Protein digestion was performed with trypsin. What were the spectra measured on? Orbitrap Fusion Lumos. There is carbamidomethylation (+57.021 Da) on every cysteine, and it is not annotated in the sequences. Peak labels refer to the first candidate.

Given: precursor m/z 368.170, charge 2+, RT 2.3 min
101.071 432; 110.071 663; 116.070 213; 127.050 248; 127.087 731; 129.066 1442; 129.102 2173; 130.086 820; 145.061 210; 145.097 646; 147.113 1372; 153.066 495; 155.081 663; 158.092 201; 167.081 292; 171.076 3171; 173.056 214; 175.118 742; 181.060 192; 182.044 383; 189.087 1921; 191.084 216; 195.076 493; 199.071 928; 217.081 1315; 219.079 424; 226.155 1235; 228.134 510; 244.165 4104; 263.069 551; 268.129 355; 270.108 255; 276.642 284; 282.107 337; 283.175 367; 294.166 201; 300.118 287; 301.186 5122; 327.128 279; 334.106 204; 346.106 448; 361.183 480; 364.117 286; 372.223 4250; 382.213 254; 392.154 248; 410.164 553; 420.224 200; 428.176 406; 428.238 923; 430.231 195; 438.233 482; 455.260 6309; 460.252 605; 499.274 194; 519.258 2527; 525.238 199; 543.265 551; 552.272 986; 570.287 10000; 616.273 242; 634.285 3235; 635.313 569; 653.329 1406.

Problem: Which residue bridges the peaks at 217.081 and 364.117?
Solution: Peak-to-peak difference 147.036; matches methionine (M) with oxidation, residue mass 147.035.

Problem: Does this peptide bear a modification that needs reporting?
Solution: Modified: yes (oxidation on M3).

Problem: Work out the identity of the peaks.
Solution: 129.102: y1-H2O | 130.086: y1-NH3 | 147.113: y1 | 189.087: a2 | 199.071: b2-H2O | 217.081: b2 | 226.155: y2-H2O | 244.165: y2 | 283.175: y3-H2O | 300.118: b3-CH4SO | 301.186: y3 | 334.106: int. DM[+15.9949]A | 346.106: b3-H2O | 364.117: b3 | 372.223: y4 | 428.176: b5-CH4SO | 455.260: y5-CH4SO | 519.258: y5 | 570.287: y6-CH4SO | 616.273: y6-H2O | 634.285: y6

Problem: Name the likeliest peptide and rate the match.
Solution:
1. TDM[+15.9949]AGPK [high]

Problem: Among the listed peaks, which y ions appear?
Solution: y1, y2, y3, y4, y5 and y6.

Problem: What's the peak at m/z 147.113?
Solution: m/z 147.113, ion y1, the last residue (K), charge 1+.

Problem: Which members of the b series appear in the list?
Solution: b2 and b3.